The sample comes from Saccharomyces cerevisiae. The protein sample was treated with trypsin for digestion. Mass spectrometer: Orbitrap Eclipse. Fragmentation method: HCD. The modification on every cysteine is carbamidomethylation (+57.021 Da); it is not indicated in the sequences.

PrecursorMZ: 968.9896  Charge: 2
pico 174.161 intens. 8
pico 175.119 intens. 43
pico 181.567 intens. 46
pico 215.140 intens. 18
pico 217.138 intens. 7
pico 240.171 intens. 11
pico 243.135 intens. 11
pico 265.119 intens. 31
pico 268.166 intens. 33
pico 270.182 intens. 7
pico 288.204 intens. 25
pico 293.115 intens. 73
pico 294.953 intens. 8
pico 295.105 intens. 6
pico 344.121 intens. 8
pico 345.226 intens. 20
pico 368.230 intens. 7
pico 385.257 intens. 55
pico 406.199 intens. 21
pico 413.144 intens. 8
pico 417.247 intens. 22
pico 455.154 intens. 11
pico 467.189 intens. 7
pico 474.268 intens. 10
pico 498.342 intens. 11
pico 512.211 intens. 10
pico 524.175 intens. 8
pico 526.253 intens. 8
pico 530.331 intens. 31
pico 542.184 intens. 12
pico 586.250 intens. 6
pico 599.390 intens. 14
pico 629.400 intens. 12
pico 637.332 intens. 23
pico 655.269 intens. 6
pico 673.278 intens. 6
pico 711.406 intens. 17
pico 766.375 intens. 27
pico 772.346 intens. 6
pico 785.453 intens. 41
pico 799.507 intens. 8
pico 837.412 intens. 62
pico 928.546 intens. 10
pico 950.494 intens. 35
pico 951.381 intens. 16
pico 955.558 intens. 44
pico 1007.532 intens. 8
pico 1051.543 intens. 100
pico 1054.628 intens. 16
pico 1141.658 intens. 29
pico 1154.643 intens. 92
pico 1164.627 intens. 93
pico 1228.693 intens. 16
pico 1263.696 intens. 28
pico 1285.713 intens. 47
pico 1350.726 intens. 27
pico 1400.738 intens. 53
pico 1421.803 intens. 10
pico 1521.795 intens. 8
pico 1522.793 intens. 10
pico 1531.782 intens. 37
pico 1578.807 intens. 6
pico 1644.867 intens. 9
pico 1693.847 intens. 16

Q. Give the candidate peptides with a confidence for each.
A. YEIMDGSSVK[+42.0106]GETIPIR
Match confidence: 99%
Competing matches: n/a

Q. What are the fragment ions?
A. 175.119 y1 +R, 288.204 y2 +I, 385.257 y3 +P, 498.342 y4 +I, 599.390 y5 +T, 785.453 y7 +GE, 955.558 y8 +K[+42.0106], 1054.628 y9 +V, 1141.658 y10 +S, 1228.693 y11 +S, 1285.713 y12 +G, 1400.738 y13 +D, 1531.782 y14 +M, 1644.867 y15 +I, 293.115 b2 +YE, 406.199 b3 +I, 368.230 y3-NH3, 711.406 y6-NH3, 265.119 a2